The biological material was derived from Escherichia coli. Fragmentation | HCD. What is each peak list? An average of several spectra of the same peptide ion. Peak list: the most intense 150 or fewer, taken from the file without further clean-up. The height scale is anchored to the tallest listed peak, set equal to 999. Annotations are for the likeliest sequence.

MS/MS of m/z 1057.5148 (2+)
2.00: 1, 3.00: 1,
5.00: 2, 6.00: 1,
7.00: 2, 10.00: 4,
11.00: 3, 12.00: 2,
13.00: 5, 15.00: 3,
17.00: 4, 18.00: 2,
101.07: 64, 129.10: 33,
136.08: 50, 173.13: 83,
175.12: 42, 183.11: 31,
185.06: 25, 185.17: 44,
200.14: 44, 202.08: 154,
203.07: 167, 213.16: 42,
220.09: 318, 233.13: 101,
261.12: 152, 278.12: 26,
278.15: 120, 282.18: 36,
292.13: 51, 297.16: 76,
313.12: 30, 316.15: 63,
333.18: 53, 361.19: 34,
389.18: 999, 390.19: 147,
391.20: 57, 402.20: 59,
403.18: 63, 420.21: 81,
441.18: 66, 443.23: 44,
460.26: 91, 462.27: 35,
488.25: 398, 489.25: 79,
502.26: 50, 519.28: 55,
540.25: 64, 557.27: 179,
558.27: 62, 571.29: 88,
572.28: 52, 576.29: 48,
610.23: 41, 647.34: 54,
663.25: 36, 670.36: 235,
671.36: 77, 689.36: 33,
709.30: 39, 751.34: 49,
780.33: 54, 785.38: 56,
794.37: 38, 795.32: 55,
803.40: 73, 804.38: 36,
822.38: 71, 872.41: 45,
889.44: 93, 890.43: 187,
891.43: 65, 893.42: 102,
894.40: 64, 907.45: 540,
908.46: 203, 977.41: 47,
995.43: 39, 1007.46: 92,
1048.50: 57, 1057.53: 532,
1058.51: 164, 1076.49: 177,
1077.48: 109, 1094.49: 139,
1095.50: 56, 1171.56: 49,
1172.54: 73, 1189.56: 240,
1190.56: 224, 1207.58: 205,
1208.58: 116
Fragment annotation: Q immonium = 101.07, Y immonium = 136.08, a2 = 185.17, y2-H2O = 202.08, y2-NH3 = 203.07, b2 = 213.16, y2 = 220.09, int. PY-CO = 233.13, int. PY = 261.12, int. GGY = 278.12, int. YQ = 292.13, y3-NH3 = 316.15, y3 = 333.18, int. PYQ = 389.18, int. PYQ M+1 = 390.19, int. YQV = 391.20, y4-H2O = 402.20, y4-NH3 = 403.18, y4 = 420.21, int. PYQV = 488.25, int. PYQV M+1 = 489.25, int. IPYQ = 502.26, y5 = 519.28, y6 = 647.34, b7 = 751.34, b8-H2O = 804.38, b8 = 822.38, y8-H2O = 889.44, y8-NH3 = 890.43, y8-NH3 M+1 = 891.43, b9 = 893.42, y8 = 907.45, y8 M+1 = 908.46, b10 = 1007.46, b11-H2O = 1076.49, b11-H2O M+1 = 1077.48, b11 = 1094.49, b11 M+1 = 1095.50, b12-H2O = 1189.56, b12-H2O M+1 = 1190.56, b12 = 1207.58, b12 M+1 = 1208.58
Proposed peptide: IVGGYTC[Carbamidomethyl]AANSIPYQVSLNS (99%)
PTMs: carbamidomethylation on C7; Elemental formula: C92H144N24O31S; Intensity explained: 66%; Order taken from the database: I1-V2, G3-C7, P13-Y14, N19-S20